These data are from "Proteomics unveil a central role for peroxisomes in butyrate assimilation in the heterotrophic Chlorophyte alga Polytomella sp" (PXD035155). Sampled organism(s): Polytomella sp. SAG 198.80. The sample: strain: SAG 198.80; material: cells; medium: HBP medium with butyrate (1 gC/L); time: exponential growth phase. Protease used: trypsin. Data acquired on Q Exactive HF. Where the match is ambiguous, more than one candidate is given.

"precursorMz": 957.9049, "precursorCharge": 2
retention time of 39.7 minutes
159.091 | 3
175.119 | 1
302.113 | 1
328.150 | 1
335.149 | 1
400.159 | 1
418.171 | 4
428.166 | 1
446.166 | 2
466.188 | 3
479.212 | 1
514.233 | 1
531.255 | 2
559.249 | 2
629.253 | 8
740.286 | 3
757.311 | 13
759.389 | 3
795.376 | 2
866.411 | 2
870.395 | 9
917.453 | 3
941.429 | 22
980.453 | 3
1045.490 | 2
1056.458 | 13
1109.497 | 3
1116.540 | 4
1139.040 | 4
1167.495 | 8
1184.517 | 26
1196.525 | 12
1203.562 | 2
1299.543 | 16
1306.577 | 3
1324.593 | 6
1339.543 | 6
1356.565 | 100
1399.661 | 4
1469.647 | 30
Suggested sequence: GSDWLGDQDAIQYMC(cam)R (prob. 99%)
Modifications: carbamidomethylation on C15 | Matched intensity: 83% | Measured neutral mass: 1913.795 Da | Residues whose order the peaks leave open: G1-W4
Ion assignments: 159.091 = imm. W; 175.119 = y1; 302.113 = internal DW; 335.149 = y2; 418.171 = a4; 446.166 = b4; 466.188 = y3; 531.255 = a5; 559.249 = b5; 629.253 = y4; 740.286 = y5-NH3; 757.311 = y5; 870.395 = y6; 941.429 = y7; 1056.458 = y8; 1167.495 = y9-NH3; 1184.517 = y9; 1299.543 = y10; 1339.543 = y11-NH3; 1356.565 = y11; 1469.647 = y12
Further peaks fit a co-eluting peptide: LSYDLQSENAAFEWSR, charge 2, m/z 958.44; its peaks: 479.212 = b4; 795.376 = y6; 866.411 = y7; 980.453 = y8; 1109.497 = y9; 1196.525 = y10; 1324.593 = y11